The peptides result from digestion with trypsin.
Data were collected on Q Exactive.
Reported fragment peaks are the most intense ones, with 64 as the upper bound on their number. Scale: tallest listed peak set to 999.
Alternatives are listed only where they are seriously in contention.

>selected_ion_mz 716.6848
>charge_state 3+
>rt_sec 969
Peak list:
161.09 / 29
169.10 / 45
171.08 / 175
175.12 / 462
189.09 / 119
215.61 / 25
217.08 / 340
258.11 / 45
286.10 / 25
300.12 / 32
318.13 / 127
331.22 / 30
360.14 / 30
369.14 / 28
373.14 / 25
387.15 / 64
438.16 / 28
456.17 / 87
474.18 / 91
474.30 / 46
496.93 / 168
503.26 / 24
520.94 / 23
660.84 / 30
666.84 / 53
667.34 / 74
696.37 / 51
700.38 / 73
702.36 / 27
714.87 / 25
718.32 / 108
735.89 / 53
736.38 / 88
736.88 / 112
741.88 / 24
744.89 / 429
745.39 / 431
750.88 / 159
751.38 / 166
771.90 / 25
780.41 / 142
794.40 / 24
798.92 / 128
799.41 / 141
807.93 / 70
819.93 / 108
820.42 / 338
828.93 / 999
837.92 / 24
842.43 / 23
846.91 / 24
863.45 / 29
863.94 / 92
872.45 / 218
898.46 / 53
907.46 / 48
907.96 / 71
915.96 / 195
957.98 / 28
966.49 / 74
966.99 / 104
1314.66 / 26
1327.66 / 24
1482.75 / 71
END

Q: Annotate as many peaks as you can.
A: internal PA (169.10), y1 (175.12), a2 (189.09), b2 (217.08), b3-H2O (300.12), b3 (318.13), y2 (331.22), b4-H2O (387.15), b5-H2O (474.18), y11++ (660.84), y12++ (696.37), y13-H2O++ (735.89), y13-NH3++ (736.38), y13-NH3++ 13C (736.88), y13++ (744.89), y13++ 13C (745.39), y14-NH3++ (771.90), y14++ (780.41), y15-H2O++ (819.93), y15-NH3++ (820.42), y15++ (828.93), y16-H2O++ (863.45), y16-NH3++ (863.94), y16++ (872.45), y17++ (915.96), y18-NH3++ (957.98), y18++ (966.49), y18++ 13C (966.99)

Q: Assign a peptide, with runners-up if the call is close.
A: TDTSSPAPASSQAYARPERR
Match confidence: 99%